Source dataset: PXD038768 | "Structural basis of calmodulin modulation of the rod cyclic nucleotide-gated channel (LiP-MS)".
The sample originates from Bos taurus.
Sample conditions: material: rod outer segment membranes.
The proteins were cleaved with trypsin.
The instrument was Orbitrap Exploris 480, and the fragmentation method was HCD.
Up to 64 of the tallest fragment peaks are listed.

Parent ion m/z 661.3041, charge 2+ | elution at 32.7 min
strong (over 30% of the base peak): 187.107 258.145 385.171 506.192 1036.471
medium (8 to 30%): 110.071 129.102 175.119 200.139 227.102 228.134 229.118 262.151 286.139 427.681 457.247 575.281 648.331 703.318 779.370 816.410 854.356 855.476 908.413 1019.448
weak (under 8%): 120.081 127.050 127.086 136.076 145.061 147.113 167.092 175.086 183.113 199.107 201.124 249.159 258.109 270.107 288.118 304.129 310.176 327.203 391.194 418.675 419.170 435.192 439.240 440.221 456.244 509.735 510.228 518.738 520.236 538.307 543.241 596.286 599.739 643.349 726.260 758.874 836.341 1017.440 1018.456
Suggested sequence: D[+57.0215]LQEMKEESR 50% or [+57.0215]-DLQEMKEESR 40%
Protein: Solute carrier family 2, facilitated glucose transporter member 1 (SLC2A1, P27674) | Protein's organism: Bos taurus | Neutral mass: 1320.594 Da
Annotation under the best match: 175.12 = y1+ +R | 262.15 = y2+ +S | 391.19 = y3+ +E | 520.24 = y4+ +E | 648.33 = y5+ +K | 779.37 = y6+ +M | 908.41 = y7+ +E | 1036.47 = y8+ +Q | 518.74 = y8++ | 575.28 = y9++ +L | 286.14 = b2+ +D[+57.0215]L | 543.24 = b4+ +QE | 1018.46 = y8-H2O+ | 1019.45 = y8-NH3+ | 509.74 = y8-H2O++ | 510.23 = y8-NH3++ | 145.06 = a1+ | 258.15 = a2+